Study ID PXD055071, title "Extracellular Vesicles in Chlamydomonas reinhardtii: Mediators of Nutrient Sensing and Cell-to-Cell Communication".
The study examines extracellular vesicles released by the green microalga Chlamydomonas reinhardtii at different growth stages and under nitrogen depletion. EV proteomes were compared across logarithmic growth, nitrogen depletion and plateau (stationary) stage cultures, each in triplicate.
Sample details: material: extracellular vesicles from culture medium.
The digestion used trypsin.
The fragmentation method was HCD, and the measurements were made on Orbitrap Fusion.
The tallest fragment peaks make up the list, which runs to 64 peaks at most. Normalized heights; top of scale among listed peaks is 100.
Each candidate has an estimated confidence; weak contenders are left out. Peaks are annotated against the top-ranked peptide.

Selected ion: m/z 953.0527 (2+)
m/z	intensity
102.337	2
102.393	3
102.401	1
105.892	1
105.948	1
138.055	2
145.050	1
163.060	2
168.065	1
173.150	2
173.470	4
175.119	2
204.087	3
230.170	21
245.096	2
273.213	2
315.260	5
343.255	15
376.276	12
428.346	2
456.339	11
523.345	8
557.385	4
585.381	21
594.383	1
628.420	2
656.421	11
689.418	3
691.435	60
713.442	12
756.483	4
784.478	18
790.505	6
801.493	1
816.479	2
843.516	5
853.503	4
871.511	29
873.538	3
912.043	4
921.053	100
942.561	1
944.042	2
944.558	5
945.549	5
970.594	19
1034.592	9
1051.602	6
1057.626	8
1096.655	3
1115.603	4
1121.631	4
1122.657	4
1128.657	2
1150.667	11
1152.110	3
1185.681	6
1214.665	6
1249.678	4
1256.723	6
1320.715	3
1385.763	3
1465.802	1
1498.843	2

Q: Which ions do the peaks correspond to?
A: whole tag (230.170); internal PM[Oxidation] (245.096); a1 (315.260); b1 (343.255); y1 (376.276); a2 (428.346); b2 (456.339); y2 (523.345); a3 (557.385); b3 (585.381); y3 (594.383); a4 (628.420); b4 (656.421); y4 (691.435); b5 (713.442); a6 (756.483); b6 (784.478); y5 (790.505); a7 (843.516); b7-18 (853.503); b7 (871.511); y6-64 (873.538); precursor-64^2+ (921.053); precursor-18^2+ (944.042); y7-64 (970.594); y7 (1034.592); b9-64 (1051.602); y8-64 (1057.626); b9 (1115.603); y8 (1121.631); y9-64 (1128.657); b10-64 (1150.667); y10-64 (1185.681); b10 (1214.665); y10 (1249.678); y11-64 (1256.723); y11 (1320.715); y12-64 (1385.763); y13-64 (1498.843)

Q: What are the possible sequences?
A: [TMT6plex]-LLEAGASPM[Oxidation]VPAFK[TMT6plex]
Confidence: high
Close rivals: none found

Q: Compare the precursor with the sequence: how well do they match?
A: Calculated m/z 953.0496 implies an error of +3.2 ppm.